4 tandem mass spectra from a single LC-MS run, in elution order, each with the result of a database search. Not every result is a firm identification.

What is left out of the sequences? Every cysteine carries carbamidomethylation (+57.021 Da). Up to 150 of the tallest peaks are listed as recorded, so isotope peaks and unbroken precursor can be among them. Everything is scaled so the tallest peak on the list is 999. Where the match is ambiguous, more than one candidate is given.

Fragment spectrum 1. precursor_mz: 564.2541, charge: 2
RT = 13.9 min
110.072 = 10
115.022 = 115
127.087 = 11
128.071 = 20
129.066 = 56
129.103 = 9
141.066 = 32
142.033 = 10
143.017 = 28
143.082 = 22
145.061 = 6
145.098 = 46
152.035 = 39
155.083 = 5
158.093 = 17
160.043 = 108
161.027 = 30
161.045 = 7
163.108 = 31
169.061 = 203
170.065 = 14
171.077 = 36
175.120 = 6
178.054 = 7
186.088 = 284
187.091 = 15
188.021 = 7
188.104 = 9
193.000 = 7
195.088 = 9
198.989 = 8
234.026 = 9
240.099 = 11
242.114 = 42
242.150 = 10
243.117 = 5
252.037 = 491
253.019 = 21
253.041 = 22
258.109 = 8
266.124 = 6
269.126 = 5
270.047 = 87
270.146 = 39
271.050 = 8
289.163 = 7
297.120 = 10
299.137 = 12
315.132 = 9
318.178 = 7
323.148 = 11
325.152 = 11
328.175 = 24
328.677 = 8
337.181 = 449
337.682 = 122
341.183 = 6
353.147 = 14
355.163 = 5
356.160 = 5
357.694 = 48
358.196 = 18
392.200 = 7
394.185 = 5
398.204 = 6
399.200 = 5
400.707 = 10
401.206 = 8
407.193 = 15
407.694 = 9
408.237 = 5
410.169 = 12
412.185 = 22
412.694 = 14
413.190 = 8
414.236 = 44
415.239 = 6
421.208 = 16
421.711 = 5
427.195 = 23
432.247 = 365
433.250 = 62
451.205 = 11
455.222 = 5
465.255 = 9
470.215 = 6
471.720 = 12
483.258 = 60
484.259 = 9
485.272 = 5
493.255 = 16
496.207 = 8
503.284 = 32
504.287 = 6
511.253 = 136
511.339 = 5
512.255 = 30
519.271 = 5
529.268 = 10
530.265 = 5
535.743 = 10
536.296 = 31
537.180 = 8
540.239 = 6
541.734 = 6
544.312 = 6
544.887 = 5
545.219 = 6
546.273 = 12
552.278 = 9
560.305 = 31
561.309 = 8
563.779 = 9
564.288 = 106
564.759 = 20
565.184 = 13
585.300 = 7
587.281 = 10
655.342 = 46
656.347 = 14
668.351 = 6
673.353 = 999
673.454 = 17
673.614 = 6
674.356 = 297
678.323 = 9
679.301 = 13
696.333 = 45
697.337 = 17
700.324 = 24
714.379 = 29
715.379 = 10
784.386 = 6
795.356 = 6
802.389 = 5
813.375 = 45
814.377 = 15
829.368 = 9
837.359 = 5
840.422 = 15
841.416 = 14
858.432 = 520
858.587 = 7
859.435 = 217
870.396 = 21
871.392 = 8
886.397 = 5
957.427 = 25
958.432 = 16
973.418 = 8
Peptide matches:
* GP(+15.99)SGP(+15.99)P(+15.99)GPDGNK, 40%
Fragment annotation:
129.103	y1-H2O
143.082	a2
171.077	b2
240.099	b3-H2O
258.109	b3
297.120	b4-H2O
315.132	b4
318.178	y3
407.193	y8^2
407.694	y8^2 iso1
410.169	b5-H2O
427.195	y9-NH3^2
470.215	y10-H2O^2
530.265	y5
535.743	y11^2
587.281	y6
700.324	y7
795.356	y8-H2O
813.375	y8
814.377	y8 iso1
870.396	y9
871.392	y9 iso1
957.427	y10
958.432	y10 iso1

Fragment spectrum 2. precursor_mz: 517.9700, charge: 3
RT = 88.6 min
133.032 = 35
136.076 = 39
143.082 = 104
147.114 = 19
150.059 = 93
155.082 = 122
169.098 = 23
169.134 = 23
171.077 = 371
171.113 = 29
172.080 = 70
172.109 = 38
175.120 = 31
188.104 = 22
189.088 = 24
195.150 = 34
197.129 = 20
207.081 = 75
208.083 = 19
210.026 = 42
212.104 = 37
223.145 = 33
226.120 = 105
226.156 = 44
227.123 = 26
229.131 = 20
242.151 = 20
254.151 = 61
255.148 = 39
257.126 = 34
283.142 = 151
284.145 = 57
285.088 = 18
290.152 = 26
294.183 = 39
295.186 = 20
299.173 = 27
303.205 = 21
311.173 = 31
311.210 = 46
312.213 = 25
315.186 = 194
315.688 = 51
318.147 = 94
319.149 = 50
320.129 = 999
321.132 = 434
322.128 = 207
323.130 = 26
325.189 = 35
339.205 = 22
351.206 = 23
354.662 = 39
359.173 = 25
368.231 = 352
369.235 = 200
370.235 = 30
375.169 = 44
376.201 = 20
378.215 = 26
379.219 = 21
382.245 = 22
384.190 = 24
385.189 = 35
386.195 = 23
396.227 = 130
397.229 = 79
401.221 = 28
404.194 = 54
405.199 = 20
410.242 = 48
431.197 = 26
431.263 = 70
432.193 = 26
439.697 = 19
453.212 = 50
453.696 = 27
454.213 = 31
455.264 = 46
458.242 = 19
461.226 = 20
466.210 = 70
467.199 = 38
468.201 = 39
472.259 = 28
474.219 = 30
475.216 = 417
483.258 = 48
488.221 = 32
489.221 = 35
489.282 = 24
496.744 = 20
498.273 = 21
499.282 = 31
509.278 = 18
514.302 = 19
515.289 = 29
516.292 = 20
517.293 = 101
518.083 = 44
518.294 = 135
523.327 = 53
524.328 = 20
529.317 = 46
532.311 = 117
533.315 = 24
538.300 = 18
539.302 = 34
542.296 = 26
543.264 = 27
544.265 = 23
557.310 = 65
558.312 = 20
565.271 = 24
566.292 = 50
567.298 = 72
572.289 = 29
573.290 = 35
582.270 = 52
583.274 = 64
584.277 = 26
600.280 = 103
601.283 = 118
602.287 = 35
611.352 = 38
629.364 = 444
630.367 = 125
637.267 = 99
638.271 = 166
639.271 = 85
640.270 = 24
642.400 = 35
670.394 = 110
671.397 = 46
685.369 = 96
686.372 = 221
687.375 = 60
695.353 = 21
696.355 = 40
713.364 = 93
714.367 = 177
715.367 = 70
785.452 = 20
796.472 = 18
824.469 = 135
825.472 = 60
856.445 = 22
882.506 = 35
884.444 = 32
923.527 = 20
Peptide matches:
* FPGVGVLPGVPTGAGVK, 99%
Modified residues: none | Matched intensity: 18% | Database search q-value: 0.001
Fragment annotation:
147.114	y1
303.205	y3
315.186	y7^2
315.688	y7^2 iso1
401.221	b4
431.263	y5
458.242	b5
514.302	y6-H2O
515.289	y6-NH3
516.292	y6-NH3 iso1
529.317	a6
532.311	y6
533.315	y6 iso1
539.302	b6-H2O
557.310	b6
558.312	b6 iso1
611.352	y7-H2O
629.364	y7
630.367	y7 iso1
642.400	a7
670.394	b7
671.397	b7 iso1
785.452	y9
796.472	a9
824.469	b9
825.472	b9 iso1
882.506	y10

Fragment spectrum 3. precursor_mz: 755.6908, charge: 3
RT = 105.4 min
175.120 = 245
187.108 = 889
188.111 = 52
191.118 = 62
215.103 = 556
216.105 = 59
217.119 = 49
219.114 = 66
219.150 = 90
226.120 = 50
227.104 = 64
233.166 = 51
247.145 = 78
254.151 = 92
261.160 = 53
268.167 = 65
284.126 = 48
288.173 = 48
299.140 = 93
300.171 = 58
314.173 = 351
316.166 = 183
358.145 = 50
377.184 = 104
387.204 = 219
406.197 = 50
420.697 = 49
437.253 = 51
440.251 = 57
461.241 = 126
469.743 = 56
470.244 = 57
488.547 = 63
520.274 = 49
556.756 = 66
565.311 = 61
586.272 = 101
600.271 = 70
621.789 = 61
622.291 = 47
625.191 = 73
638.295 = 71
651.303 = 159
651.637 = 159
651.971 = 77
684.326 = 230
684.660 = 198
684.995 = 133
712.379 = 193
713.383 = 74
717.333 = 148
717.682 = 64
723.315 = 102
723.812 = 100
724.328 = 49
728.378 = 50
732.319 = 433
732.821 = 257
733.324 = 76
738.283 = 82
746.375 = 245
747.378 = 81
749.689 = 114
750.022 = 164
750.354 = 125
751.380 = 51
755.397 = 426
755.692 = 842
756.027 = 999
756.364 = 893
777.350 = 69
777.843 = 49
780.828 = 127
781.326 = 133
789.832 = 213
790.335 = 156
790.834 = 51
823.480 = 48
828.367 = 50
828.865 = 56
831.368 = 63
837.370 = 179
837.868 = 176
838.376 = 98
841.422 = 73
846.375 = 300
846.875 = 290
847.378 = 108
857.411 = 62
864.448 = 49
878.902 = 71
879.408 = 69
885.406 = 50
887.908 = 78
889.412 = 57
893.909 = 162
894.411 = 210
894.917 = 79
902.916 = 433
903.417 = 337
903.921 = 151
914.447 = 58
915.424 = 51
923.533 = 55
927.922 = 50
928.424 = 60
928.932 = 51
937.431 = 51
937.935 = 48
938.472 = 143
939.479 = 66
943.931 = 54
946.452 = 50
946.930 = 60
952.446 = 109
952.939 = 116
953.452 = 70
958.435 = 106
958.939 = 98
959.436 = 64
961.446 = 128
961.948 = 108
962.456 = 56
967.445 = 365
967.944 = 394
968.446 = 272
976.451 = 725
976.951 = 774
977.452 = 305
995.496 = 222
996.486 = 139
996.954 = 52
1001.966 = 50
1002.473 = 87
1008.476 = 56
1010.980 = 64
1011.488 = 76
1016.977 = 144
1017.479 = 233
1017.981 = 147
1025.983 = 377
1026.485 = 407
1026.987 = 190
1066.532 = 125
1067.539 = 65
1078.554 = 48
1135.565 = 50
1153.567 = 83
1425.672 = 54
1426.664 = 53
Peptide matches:
* DVVFLIDGSQSAGPEFQYVR with a calcium ion in place of two protons (+37.947 Da); the site is not settled, 90%
Fragment annotation:
175.120	y1
187.108	a2
188.111	a2 iso1
215.103	b2
216.105	b2 iso1
219.150	int(VF-CO)
226.120	int(AGP)
227.104	int(PE)
233.166	int(FL-CO)
247.145	int(VF)
261.160	int(FL)
284.126	int(GPE)
314.173	b3
437.253	y3
461.241	b4
469.743	y7^2
470.244	y7^2 iso1
565.311	y4
651.303	y17^3
651.637	y17^3 iso1
651.971	y17^3 iso2
684.326	y18^3
684.660	y18^3 iso1
684.995	y18^3 iso2
712.379	y5
713.383	y5 iso1
749.689	precursor-H2O^3
750.022	precursor-H2O^3 iso1
750.354	precursor-H2O^3 iso2
755.692	precursor^3
756.027	precursor^3 iso1
756.364	precursor^3 iso2
780.828	y14-H2O^2
781.326	y14-H2O^2 iso1
789.832	y14^2
790.335	y14^2 iso1
790.834	y14^2 iso2
837.370	y15-H2O^2
837.868	y15-H2O^2 iso1
838.376	y15-H2O^2 iso2
841.422	y6
846.375	y15^2
846.875	y15^2 iso1
847.378	y15^2 iso2
893.909	y16-H2O^2
894.411	y16-NH3^2
894.917	y16-NH3^2 iso1
902.916	y16^2
903.417	y16^2 iso1
903.921	y16^2 iso2
938.472	y7
939.479	y7 iso1
967.445	y17-H2O^2
967.944	y17-H2O^2 iso1
968.446	y17-H2O^2 iso2
976.451	y17^2
976.951	y17^2 iso1
977.452	y17^2 iso2
995.496	y8
1016.977	y18-H2O^2
1017.479	y18-NH3^2
1017.981	y18-NH3^2 iso1
1025.983	y18^2
1026.485	y18^2 iso1
1026.987	y18^2 iso2
1066.532	y9
1067.539	y9 iso1
1135.565	y10-H2O
1153.567	y10
1425.672	y13
1426.664	y13 iso1

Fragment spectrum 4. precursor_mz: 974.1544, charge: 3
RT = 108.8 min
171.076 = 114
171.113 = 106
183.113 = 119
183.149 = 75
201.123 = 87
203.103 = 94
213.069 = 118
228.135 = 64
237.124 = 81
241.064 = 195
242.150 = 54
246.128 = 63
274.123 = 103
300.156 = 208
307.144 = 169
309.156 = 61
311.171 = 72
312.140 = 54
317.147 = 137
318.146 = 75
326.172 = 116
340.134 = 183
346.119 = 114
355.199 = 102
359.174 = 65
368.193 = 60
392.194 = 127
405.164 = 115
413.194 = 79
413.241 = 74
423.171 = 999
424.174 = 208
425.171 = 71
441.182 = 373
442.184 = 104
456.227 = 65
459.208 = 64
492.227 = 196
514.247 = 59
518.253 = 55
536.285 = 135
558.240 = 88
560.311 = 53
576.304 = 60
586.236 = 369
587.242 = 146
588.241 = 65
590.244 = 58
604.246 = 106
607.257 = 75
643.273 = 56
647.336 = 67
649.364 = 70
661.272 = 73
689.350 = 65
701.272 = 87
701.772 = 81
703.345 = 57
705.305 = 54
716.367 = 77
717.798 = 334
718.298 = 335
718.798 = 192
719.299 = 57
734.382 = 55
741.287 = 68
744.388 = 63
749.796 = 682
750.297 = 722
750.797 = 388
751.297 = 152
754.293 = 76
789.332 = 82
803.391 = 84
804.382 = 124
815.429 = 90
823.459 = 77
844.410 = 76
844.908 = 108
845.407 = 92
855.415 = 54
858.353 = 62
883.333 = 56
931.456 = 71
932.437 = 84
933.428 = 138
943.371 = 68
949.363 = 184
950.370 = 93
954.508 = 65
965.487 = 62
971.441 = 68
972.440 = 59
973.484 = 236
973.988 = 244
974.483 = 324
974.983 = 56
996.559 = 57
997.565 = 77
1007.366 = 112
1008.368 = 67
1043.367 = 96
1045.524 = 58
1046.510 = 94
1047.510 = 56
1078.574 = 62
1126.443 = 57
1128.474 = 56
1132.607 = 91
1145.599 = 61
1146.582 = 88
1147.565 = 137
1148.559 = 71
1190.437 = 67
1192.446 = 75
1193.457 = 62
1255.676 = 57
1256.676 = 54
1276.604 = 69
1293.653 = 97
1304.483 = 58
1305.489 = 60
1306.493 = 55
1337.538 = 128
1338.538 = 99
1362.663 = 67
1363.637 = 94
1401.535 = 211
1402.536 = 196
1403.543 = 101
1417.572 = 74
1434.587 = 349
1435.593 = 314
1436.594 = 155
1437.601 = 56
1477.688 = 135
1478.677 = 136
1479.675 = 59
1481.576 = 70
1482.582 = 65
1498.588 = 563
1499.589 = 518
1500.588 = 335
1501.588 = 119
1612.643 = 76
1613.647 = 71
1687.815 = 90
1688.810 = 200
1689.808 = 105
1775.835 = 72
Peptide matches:
* AVEIYASVAQLSPLDSETLEN(+0.98)EAN(+0.98)NIK, 45%
* AVEIYASVAQLSPLDSETLEN(+0.98)EANN(+0.98)IK, 40%
The fragments leave the site open.
Fragment annotation (best match):
171.113	b2
300.156	b3
413.241	b4
560.311	y5
576.304	b5
647.336	b6
689.350	y6
716.367	b7-H2O
734.382	b7
804.382	y7
815.429	b8-H2O
844.908	y15^2
845.407	y15^2 iso1
933.428	y8
1046.510	y9
1047.510	y9 iso1
1145.599	b11
1147.565	y10
1148.559	y10 iso1
1276.604	y11
1363.637	y12
1478.677	y13
1479.675	y13 iso1
1688.810	y15
1689.808	y15 iso1
1775.835	y16

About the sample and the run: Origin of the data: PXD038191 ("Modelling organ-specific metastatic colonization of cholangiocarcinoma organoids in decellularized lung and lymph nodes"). Material from Homo sapiens was analysed. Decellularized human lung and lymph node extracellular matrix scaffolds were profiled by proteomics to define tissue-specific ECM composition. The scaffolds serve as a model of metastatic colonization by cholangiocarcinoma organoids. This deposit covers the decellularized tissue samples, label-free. Sample conditions: material: decellularized lung tissue. Enzymatic digestion was performed using trypsin. Spectra were recorded on Orbitrap Fusion Lumos using HCD fragmentation.